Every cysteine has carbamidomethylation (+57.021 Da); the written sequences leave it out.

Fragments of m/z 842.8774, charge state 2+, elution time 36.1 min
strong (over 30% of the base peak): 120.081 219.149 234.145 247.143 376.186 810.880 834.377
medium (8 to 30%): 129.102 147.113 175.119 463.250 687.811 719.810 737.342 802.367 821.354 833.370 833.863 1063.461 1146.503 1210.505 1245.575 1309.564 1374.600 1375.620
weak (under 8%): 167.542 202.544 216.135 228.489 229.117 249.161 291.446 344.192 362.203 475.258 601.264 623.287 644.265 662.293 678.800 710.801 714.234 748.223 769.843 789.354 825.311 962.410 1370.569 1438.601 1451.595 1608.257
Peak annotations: y1 (147.113), y2 (234.145), y3 (362.203), y4 (463.250), y8 (962.410), y9 (1063.461), y10 (1210.505), y11 (1309.564), y12 (1438.601), y12 2+ (719.810), b2 (247.143), b3 (376.186), b4 (475.258), b12 (1451.595), y1-H2O (129.102), y2-H2O (216.135), y3-H2O (344.192), y10-CH4SO (1146.503), y11-CH4SO (1245.575), y12-CH4SO 2+ (687.811), y12-H2O 2+ (710.801), a2 (219.149), prec-CH4SO 2+ (810.880), prec-H2O 2+ (833.863), prec-NH3 2+ (834.377), int(VE) (229.117), imm(F) (120.081)
Ranked matches:
  FVEVM[Oxidation]TEYNATQSK with a sodium ion in place of a proton (+21.982 Da); the site is not settled | highly likely, 90%
Protein: Syntaxin-1B (Stx1b, P61264)
Residues: 126-139
Taxon: Mus musculus

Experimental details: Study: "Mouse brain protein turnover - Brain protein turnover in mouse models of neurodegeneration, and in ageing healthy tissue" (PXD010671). Species sampled: Mus musculus. Sample details: medium: heavy lysine (13C6-lysine) diet. Peptides were produced with trypsin as the protease. The spectra come from Q Exactive, and fragmentation was by HCD.